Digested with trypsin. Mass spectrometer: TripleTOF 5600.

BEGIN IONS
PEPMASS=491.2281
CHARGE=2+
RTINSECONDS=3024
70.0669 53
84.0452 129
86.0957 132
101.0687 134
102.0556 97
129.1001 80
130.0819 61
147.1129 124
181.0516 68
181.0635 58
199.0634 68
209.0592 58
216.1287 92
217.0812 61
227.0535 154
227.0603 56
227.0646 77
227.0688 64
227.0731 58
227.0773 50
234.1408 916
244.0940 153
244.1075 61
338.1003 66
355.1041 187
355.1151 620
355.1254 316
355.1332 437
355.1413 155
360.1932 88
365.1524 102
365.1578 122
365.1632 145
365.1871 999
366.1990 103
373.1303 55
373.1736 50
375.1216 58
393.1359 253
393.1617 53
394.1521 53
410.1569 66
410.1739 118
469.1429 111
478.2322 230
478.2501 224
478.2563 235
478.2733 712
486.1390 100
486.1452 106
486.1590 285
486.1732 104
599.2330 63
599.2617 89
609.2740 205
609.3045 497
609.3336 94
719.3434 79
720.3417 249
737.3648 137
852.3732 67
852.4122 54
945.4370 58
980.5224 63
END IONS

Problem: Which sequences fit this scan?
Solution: EDQMLMSK, firm, 99%

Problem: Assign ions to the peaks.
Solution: imm(E-H2O) 84.0452; imm(L/I) 86.0957; imm(Q) 101.0687; a1 102.0556; y1-H2O 129.1001; y1-NH3 130.0819; y1 147.1129; y2-H2O 216.1287; a2 217.0812; b2-H2O 227.0646; y2 234.1408; int. DQ 244.0940; b3-H2O 355.1254; y6-H2O²⁺ 360.1932; y3 365.1871; b3 373.1303; y4 478.2733; b4-H2O 486.1590; b5-H2O 599.2617; y5 609.3045; y6-H2O 719.3434; y6-NH3 720.3417; y6 737.3648; y7 852.4122

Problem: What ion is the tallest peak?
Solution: m/z 365.1871 is identified as y3, representing the last 3 residues (MSK), charge 1+.

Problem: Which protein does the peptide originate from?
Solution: ATP-dependent zinc metalloprotease FtsH (ftsH, A5VI64, Limosilactobacillus reuteri), residues 495 to 502.

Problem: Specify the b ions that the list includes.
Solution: b3.

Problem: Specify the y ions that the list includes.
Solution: y1, y2, y3, y4, y5, y6 and y7.